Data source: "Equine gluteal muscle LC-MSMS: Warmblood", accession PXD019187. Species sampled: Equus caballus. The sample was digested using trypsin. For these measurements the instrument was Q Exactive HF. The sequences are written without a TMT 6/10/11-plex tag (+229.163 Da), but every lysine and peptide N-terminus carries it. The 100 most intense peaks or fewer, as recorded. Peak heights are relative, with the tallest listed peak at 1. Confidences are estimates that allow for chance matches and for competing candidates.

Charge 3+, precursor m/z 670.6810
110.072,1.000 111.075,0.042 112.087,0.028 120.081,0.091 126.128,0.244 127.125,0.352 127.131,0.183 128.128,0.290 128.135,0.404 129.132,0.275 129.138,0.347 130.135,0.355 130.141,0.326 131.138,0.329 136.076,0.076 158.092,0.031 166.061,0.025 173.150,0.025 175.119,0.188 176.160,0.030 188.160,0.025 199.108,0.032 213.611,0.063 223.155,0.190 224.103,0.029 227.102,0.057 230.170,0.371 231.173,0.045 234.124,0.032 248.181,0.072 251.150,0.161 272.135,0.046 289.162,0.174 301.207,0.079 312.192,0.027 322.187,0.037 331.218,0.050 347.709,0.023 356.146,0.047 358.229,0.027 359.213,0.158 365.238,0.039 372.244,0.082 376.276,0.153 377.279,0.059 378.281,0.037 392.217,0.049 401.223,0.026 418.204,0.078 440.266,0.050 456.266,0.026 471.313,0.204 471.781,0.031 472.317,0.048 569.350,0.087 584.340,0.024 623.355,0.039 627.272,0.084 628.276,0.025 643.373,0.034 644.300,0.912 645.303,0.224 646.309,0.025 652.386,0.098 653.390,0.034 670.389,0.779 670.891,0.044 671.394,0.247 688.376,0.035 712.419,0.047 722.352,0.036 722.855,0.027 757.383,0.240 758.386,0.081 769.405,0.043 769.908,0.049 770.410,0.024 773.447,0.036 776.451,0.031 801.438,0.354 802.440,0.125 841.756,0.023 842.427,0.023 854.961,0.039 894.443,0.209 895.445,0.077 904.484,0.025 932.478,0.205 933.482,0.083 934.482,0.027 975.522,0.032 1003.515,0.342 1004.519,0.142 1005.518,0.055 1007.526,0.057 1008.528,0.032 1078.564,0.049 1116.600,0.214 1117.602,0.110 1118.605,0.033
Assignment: EPLTMMALHIPEENR
Certainty: 99%
Chemical formula: C84[13C]4H145N22[15N]O26S2; Calculated mass: 2009.0277 Da; Precursor mass error: -3.2 ppm; Neutral mass: 2009.021 Da; Stretches of unproven order: T4-M5, P11-E12
Matched peaks: [(110.072, "imm(H)"), (111.075, "imm(H) M+1"), (112.087, "imm(R-NH3)"), (126.128, "reporter ion"), (127.125, "reporter ion"), (127.131, "reporter ion"), (128.128, "reporter ion"), (128.135, "reporter ion"), (129.132, "reporter ion"), (129.138, "reporter ion"), (130.135, "reporter ion"), (130.141, "reporter ion"), (131.138, "reporter ion"), (158.092, "y1-NH3"), (175.119, "y1"), (199.108, "internal PE-CO"), (223.155, "internal LH-CO"), (227.102, "internal PE"), (230.170, "cleaved tag"), (231.173, "cleaved tag M+1"), (251.150, "internal LH"), (272.135, "y2-NH3"), (289.162, "y2"), (312.192, "internal PLT"), (322.187, "internal ALH"), (331.218, "a1"), (356.146, "internal PEE"), (359.213, "b1"), (418.204, "y3"), (456.266, "b2"), (569.350, "b3"), (627.272, "y5-NH3"), (628.276, "y5-NH3 M+1"), (644.300, "y5"), (645.303, "internal PLTMMA"), (646.309, "internal PLTMMA M+1"), (652.386, "b4-H2O"), (653.390, "b4-H2O M+1"), (757.383, "y6"), (758.386, "y6 M+1"), (773.447, "a5"), (801.438, "b5"), (802.440, "b5 M+1"), (894.443, "y7"), (895.445, "y7 M+1"), (904.484, "a6"), (932.478, "b6"), (933.482, "b6 M+1"), (934.482, "b6 M+2"), (975.522, "a7"), (1003.515, "b7"), (1004.519, "b7 M+1"), (1005.518, "parent^2+"), (1007.526, "y8"), (1008.528, "y8 M+1"), (1078.564, "y9"), (1116.600, "b8"), (1117.602, "b8 M+1"), (1118.605, "b8 M+2")]